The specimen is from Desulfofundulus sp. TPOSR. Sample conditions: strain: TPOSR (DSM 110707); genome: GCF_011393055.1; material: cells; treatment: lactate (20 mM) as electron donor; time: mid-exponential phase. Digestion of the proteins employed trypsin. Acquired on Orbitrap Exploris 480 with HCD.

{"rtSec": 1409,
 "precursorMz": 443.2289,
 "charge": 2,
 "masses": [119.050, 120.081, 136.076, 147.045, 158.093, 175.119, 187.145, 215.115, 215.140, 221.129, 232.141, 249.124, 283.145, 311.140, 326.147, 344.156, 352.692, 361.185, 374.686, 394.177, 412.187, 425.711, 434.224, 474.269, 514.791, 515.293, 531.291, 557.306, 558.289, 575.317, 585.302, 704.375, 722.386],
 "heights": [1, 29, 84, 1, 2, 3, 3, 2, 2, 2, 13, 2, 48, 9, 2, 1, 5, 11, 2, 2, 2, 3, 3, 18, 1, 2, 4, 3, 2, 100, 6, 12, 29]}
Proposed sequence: YFTLEGR [secure, 99%]
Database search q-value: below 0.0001
Residues the ladder does not order: none
Annotation: 175.119: y(1), 232.141: y(2), 361.185: y(3), 474.269: y(4), 575.317: y(5), 722.386: y(6), 311.140: b(2), 412.187: b(3), 158.093: y(1)-NH3, 215.115: y(2)-NH3, 344.156: y(3)-NH3, 557.306: y(5)-H2O, 558.289: y(5)-NH3, 704.375: y(6)-H2O, 352.692: y(6)-H2O++, 394.177: b(3)-H2O, 283.145: a(2), 434.224: precursor-H2O++, 187.145: int TL-CO, 215.140: int TL, 221.129: int FT-CO, 249.124: int FT, 120.081: F immonium, 136.076: Y immonium